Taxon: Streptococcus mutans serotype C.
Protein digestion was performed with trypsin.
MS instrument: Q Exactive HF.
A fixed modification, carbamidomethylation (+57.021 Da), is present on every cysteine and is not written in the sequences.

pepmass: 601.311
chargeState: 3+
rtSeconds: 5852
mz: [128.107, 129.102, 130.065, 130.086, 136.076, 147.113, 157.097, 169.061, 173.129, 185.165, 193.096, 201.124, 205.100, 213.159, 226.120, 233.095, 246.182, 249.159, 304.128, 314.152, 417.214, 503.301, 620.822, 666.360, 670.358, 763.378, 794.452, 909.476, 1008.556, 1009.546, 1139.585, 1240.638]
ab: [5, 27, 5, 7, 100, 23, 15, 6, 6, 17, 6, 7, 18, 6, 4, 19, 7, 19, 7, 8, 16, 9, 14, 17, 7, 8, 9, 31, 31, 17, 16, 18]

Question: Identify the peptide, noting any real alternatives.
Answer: {"EGYIVTMVDKYWAVK": "confident, 99%"}

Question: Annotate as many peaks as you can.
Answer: 136.08 imm(Y); 909.48 y7+; 1008.56 y8+; 129.10 y1-H2O+; 147.11 y1+; 233.10 int TM; 1240.64 y10+; 205.10 int TM-CO; 185.17 int IV-CO; 666.36 y5+; 1139.59 y9+; 620.82 y10++; 794.45 y6+; 503.30 y4+; 130.09 y1-NH3+; 201.12 int VT; 246.18 y2+; 670.36 y11++; 213.16 int IV; 169.06 b2-H2O+; 173.13 int VT-CO

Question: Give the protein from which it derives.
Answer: HD domain-containing protein (IGS65_000170, A0AAX1K2F2), residues 127 to 141.

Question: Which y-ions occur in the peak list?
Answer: y1, y2, y4, y5, y6, y7, y8, y9, y10 and y11.

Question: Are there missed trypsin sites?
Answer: Count: 1. Location: after K10.